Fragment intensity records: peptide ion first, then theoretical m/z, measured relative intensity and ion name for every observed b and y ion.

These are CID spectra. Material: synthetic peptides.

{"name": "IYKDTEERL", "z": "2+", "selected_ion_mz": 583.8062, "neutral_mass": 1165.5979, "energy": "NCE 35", "m_z": [445.733,527.264,762.363,890.458,647.336,417.246,518.259,520.277,750.367,277.155,546.288,288.203,1053.521,405.250,879.409,621.324,1035.510,381.685], "I": [100.0,78.5,75.1,46.0,27.6,24.7,20.2,13.9,12.3,8.1,7.2,4.9,3.4,3.2,2.3,2.3,0.3,0.1], "ion": ["y(7)^2","y(8)^2","y(6)","y(7)","y(5)","y(3)","b(8)^2","b(4)","b(6)","b(2)","y(4)","y(2)","y(8)","b(3)","b(7)","b(5)","b(8)","y(6)^2"]}

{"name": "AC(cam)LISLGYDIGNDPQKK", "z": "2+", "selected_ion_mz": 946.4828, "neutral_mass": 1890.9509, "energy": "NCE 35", "m_z": [1234.606,500.319,899.495,1434.722,786.410,1392.646,1014.521,1177.585,1347.690,345.159,993.471,717.865,774.407,1106.555,658.359,830.949,458.243,878.444,545.275,729.389,715.381,615.346,1547.806,910.964,1277.620,674.349,1163.577,275.208,1660.891,589.296,403.266,1745.853,1617.758,873.430,450.251,1489.699], "I": [100.0,97.7,81.9,51.2,44.2,39.7,36.4,25.8,23.6,20.8,19.2,19.0,17.8,15.2,11.5,10.1,8.5,7.4,6.9,6.8,6.7,6.3,5.9,3.7,3.0,2.6,2.3,1.9,1.9,1.8,1.8,1.7,1.3,1.2,0.9,0.1], "ion": ["y(11)","y(4)","y(8)","y(13)","y(7)","b(13)","y(9)","y(10)","y(12)","b(3)","b(9)","y(13)^2","y(14)^2","b(10)","b(6)","y(15)^2","b(4)","b(8)","b(5)","y(6)","b(7)","y(5)","y(14)","y(16)^2","b(12)","y(12)^2","b(11)","y(2)","y(15)","y(10)^2","y(3)","b(16)","b(15)","b(16)^2","y(8)^2","b(14)"]}

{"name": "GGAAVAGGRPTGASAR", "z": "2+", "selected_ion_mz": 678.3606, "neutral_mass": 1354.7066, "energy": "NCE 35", "m_z": [659.347,585.821,1181.602,697.374,257.124,356.193,550.302,895.474,1023.533,1110.565,461.247,500.768,465.249,1000.528,1170.634,621.339,427.230,484.251,872.470,929.491,952.496,333.188,555.786,562.294,246.156,436.738,404.225,794.427,408.228,1099.597,815.448,591.305,649.850,512.270,448.241,349.191], "I": [100.0,92.5,38.3,38.2,23.1,13.0,11.1,9.0,8.9,8.9,8.0,7.8,6.8,6.6,6.5,6.3,5.4,4.7,3.8,3.8,3.7,3.3,3.0,2.8,2.5,2.4,2.2,2.0,2.0,1.8,1.6,1.5,1.3,1.3,0.6,0.3], "ion": ["y(7)","y(13)^2","b(15)","b(9)","b(4)","b(5)","y(12)^2","b(11)","b(13)","b(14)","y(5)","y(11)^2","y(10)^2","y(11)","y(13)","y(14)^2","b(6)","b(7)","y(9)","y(10)","b(12)","y(3)","b(14)^2","y(6)","y(2)","y(9)^2","y(4)","b(10)","y(8)^2","y(12)","y(8)","b(15)^2","y(15)^2","b(13)^2","b(11)^2","b(9)^2"]}

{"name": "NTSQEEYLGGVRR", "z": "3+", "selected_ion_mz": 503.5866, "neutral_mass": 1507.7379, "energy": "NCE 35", "m_z": [647.331,603.815,216.098,475.264,539.786,697.855,410.743,487.310,689.274,431.188,175.119,329.211,272.669,560.231,244.159,430.288,303.130,667.820,544.331,657.415,166.114,331.220,215.648,820.479,852.337], "I": [100.0,17.5,10.7,8.4,7.5,5.8,4.3,3.3,2.6,2.1,1.9,1.4,1.4,1.2,1.1,1.1,0.9,0.9,0.7,0.7,0.7,0.3,0.3,0.2,0.2], "ion": ["y(11)^2","y(10)^2","b(2)","y(8)^2","y(9)^2","y(12)^2","y(7)^2","y(4)","b(6)","b(4)","y(1)","y(6)^2","y(5)^2","b(5)","y(4)^2","y(3)","b(3)","b(12)^2","y(5)","y(6)","y(2)^2","y(2)","y(3)^2","y(7)","b(7)"]}

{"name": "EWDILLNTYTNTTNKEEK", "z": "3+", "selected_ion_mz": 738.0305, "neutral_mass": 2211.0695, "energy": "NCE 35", "m_z": [834.926,778.384,721.842,948.981,891.468,664.820,770.408,968.968,614.296,657.324,532.765,544.240,316.129,276.155,482.241,431.156,1042.021,374.695,963.474,647.336,1328.633,1064.522,324.172,425.219,405.198,849.431,1033.489,1148.562,267.150], "I": [100.0,66.1,27.7,18.1,9.3,4.4,2.7,2.2,1.9,1.8,1.3,1.1,0.8,0.8,0.7,0.6,0.6,0.6,0.6,0.6,0.4,0.4,0.4,0.3,0.2,0.1,0.1,0.1,0.1], "ion": ["y(14)^2","y(13)^2","y(12)^2","y(16)^2","y(15)^2","y(11)^2","b(6)","b(16)^2","y(10)^2","b(5)","y(9)^2","b(4)","b(2)","y(2)","y(8)^2","b(3)","y(17)^2","y(6)^2","y(8)","y(5)","y(11)","y(9)","y(5)^2","y(7)^2","y(3)","y(7)","b(17)^2","b(9)","y(4)^2"]}